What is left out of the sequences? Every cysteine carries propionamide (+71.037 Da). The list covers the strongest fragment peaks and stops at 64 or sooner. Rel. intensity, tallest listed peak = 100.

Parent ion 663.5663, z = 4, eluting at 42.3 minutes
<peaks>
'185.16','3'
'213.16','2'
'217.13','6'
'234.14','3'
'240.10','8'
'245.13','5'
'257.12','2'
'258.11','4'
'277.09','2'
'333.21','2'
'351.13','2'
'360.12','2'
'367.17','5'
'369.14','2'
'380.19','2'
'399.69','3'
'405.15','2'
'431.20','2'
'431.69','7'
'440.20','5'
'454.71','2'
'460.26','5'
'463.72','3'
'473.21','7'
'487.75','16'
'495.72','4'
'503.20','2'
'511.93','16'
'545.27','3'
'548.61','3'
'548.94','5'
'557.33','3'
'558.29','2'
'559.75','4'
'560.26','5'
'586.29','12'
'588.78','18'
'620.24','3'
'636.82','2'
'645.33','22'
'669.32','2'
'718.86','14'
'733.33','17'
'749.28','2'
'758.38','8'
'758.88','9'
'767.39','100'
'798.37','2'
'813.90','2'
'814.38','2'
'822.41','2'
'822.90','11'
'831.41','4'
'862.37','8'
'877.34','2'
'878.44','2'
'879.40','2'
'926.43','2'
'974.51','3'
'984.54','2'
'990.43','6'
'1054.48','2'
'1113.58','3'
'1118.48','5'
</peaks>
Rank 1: IPM(ox)DIM(ox)EQQPFLSDSKPSDRER
Probability correct: 95%
Lower-ranked matches: PIM(ox)DIM(ox)EQQPFLSDSKPSDRER, 5%
Mass error: -0.2 ppm
Intensity explained: 80%
Bonds covered: 14 of 21
Organism: Bos taurus
Observed mass: 2650.236 Da
Order not shown by the fragments: I1-P2, M3-D4, S15-K16, P17-D19, R20-R22
Peak identities for the first candidate: {"PF-CO internal": 217.13, "EQ-H2O internal": 240.10, "PF internal": 245.13, "QQ internal": 257.12, "EQ internal": 258.11, "M(ox)E internal": 277.09, "PM(ox)D internal": 360.12, "y6++": 380.19, "M(ox)EQ internal": 405.15, "y3": 460.26, "b4": 473.21, "y8++": 487.75, "y13+++": 511.93, "y9++": 545.27, "a5": 558.29, "b5": 586.29, "y10++": 588.78, "PM(ox)DIM(ox) internal": 620.24, "y11-NH3++": 636.82, "y11++": 645.33, "y12++": 718.86, "b6": 733.33, "PM(ox)DIM(ox)E internal": 749.28, "y13-H2O++": 758.38, "y13-NH3++": 758.88, "y13++": 767.39, "b7-CH4SO": 798.37, "y20+++": 814.38, "y14-H2O++": 822.41, "y14-NH3++": 822.90, "y14++": 831.41, "b7": 862.37, "b8-CH4SO": 926.43, "y8": 974.51, "b8": 990.43, "b9-CH4SO": 1054.48, "b9": 1118.48}

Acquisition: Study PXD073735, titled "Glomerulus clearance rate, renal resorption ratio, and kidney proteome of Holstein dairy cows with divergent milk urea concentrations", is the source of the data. The sample under study is from Bos taurus. Experimental condition: strain: German Holstein; material: kidney cortex and medulla; medium: total mixed ration, 15% crude protein. The proteins had been digested by trypsin. Instrument = Q Exactive HF.